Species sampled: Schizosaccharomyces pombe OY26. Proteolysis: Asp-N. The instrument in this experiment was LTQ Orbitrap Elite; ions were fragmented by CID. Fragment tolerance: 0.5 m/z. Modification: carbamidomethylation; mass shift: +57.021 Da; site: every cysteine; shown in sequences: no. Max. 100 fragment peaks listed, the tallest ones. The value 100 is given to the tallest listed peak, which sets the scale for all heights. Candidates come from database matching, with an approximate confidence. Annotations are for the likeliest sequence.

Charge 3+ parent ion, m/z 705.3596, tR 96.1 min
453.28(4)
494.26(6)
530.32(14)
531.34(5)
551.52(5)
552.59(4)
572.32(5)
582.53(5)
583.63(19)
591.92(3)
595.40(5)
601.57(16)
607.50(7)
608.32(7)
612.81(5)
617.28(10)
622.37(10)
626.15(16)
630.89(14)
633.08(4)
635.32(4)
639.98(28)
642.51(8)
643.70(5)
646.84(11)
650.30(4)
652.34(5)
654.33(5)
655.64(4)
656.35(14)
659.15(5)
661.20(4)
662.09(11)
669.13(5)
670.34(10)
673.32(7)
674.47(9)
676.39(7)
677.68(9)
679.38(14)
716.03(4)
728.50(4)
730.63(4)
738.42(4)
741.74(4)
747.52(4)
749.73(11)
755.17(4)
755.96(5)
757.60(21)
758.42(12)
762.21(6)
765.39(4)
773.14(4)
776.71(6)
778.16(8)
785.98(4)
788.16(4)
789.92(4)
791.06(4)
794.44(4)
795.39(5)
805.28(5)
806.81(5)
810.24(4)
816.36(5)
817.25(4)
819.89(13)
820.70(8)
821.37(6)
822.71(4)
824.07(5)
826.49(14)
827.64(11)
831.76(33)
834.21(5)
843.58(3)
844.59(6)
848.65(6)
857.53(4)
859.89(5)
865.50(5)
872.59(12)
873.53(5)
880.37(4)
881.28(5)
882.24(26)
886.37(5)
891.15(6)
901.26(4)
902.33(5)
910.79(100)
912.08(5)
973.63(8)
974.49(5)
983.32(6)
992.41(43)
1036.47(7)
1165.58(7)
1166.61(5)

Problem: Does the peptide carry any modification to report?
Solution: No, there is none to report.

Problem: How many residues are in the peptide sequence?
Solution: A total of 19 residues.

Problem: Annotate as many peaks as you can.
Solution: y4+ 453.28 | y7+ +KQY 872.59 | y12++ 679.38 | b14++ 749.73 | b15++ +Y 831.76 | b16++ +T 882.24 | b17++ +G 910.79 | b18++ +Y 992.41 | b6-H2O+ 626.15 | y7+ iso1 873.53

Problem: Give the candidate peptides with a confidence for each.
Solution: DSKPESLGIDTVKQYTGYL
Assignment confidence: 0.99